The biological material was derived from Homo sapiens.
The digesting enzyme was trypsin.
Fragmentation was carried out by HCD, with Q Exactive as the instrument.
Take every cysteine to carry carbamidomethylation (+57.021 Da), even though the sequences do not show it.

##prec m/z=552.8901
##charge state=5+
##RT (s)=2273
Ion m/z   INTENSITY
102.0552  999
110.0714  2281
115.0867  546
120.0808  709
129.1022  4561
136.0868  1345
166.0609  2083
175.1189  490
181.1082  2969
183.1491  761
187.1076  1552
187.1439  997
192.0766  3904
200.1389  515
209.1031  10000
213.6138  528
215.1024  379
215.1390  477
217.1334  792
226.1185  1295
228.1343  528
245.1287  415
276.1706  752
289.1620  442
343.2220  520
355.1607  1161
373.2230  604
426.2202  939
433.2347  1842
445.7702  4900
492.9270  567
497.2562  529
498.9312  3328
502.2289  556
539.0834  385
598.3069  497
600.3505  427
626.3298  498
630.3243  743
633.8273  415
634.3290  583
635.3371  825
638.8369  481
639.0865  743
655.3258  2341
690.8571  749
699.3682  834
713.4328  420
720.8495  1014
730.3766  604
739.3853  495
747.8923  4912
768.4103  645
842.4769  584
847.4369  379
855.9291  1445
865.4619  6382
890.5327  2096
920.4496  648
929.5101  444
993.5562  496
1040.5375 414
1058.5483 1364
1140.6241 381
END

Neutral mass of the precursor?
2759.414 Da; that is (m/z − 1.00728) times 5.

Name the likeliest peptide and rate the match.
  AHPFKINLESEPQEFKPIGTAHNR (prob. 99%)

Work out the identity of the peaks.
175.1189	y1
289.1620	y2
426.2202	y3
213.6138	y3++
497.2562	y4
598.3069	y5
655.3258	y6
768.4103	y7
865.4619	y8
433.2347	y8++
993.5562	y9
1140.6241	y10
635.3371	y11++
699.3682	y12++
747.8923	y13++
498.9312	y13+++
855.9291	y15++
920.4496	y16++
209.1031	b2
633.8273	b11++
626.3298	y11-H2O++
690.8571	y12-NH3++
739.3853	y13-NH3++
181.1082	a2
200.1389	internal IN-CO
217.1334	internal PF-CO
226.1185	internal PQ
228.1343	internal IN
245.1287	internal PF
276.1706	internal FK
355.1607	internal EPQ
373.2230	internal PFK
502.2289	internal PQEF
600.3505	internal PFKIN
630.3243	internal PQEFK
713.4328	internal PFKINL
102.0552	immonium E
110.0714	immonium H
120.0808	immonium F
634.3290	b11++ isotope

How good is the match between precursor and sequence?
m/z calculated: 552.8901. Resulting error: -0.1 ppm.

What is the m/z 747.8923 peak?
m/z 747.8923 is due to y13++, that is, the last 13 residues (PQEFKPIGTAHNR), charge 2+.

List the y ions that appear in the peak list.
y1, y2, y3, y4, y5, y6, y7, y8, y9, y10, y11, y12, y13, y15 and y16.

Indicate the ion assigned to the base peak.
The m/z 209.1031 peak is b2, meaning the first 2 residues (AH), charge 1+.